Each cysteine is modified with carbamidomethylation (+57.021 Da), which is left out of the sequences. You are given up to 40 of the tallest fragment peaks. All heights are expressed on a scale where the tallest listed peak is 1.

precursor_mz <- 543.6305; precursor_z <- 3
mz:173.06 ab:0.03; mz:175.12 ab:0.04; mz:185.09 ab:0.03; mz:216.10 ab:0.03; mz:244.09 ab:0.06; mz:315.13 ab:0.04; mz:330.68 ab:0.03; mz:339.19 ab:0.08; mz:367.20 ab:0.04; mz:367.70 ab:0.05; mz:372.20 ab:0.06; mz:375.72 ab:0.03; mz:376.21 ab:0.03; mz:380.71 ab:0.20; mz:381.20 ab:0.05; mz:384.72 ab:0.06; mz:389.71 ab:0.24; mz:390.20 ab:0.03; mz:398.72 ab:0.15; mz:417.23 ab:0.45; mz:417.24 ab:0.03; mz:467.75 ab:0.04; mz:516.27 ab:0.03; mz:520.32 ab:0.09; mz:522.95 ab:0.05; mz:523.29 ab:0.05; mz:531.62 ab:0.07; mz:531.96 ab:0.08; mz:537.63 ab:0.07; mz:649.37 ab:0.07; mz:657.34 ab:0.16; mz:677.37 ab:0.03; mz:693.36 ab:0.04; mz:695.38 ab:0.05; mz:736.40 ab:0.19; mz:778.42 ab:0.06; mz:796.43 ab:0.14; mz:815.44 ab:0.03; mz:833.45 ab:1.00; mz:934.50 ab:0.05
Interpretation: HKLSQTTPSEFVVR
How sure: fairly confident
Modified residues: none; Molecular formula: C72H117N21O22; Share of listed intensity explained: 71%; Bonds covered: 6 of 13; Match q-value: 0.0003; Taxon: Chlamydomonas reinhardtii; Observed mass: 1627.870 Da; Residues whose order the peaks leave open: H1-T6, F11-V13
Fragment assignments:
833.45,y7+
417.23,y7++
389.71,b7-H2O++
736.40,y6+
398.72,b7++
796.43,b7+
520.32,y4+
339.19,b6-H2O++
649.37,y5+
537.63,parent-H2O+++
778.42,b7-H2O+
934.50,y8+
695.38,b6+
467.75,y8++
175.12,y1+
185.09,internal PS
677.37,b6-H2O+
390.20,b7-NH3++
815.44,y7-H2O+
216.10,internal SQ

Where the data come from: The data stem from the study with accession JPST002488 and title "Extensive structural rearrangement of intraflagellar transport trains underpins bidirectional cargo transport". Organism of origin: Chlamydomonas reinhardtii. Proteins were proteolysed with trypsin. Mass spectrometer used: Orbitrap Eclipse.